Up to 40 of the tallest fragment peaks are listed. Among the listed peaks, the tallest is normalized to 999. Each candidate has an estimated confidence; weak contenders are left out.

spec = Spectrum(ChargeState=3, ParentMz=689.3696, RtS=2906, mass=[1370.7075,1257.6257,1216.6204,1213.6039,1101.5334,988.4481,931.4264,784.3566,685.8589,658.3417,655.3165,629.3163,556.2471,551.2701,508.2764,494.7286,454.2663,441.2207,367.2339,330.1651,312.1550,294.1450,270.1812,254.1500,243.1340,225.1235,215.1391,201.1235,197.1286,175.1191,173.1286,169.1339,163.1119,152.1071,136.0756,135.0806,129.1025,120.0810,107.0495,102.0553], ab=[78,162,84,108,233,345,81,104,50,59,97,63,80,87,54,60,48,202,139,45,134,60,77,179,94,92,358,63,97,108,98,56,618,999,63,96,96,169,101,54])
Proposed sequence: ELSLGK[+68.0262]LGVLGFEVDHER 0.99
Theoretical neutral mass: 2065.0844 Da; Share of listed intensity explained: 57%; Source protein: Acetate kinase (ackA, P0A6A5); Position in protein: 343-360; Protein's organism: Escherichia coli; Neutral mass: 2065.087 Da
Assigned peaks: 102.0553 = a1 | 120.0810 = immonium F | 173.1286 = internal LS-CO | 175.1191 = y1 | 201.1235 = internal LS | 215.1391 = a2 | 225.1235 = b2-H2O | 243.1340 = b2 | 254.1500 = internal GK[+68.0262] | 270.1812 = internal LGV | 312.1550 = b3-H2O | 330.1651 = b3 | 367.2339 = internal LGK[+68.0262] | 441.2207 = y3 | 454.2663 = internal SLGK[+68.0262] | 494.7286 = y8^2+ | 551.2701 = y9^2+ | 556.2471 = y4 | 629.3163 = y11^2+ | 655.3165 = y5 | 685.8589 = y12^2+ | 784.3566 = y6 | 931.4264 = y7 | 988.4481 = y8 | 1101.5334 = y9 | 1257.6257 = y11 | 1370.7075 = y12

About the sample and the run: Species sampled: Escherichia coli. Digested with trypsin. Spectra were recorded on Q Exactive using HCD fragmentation.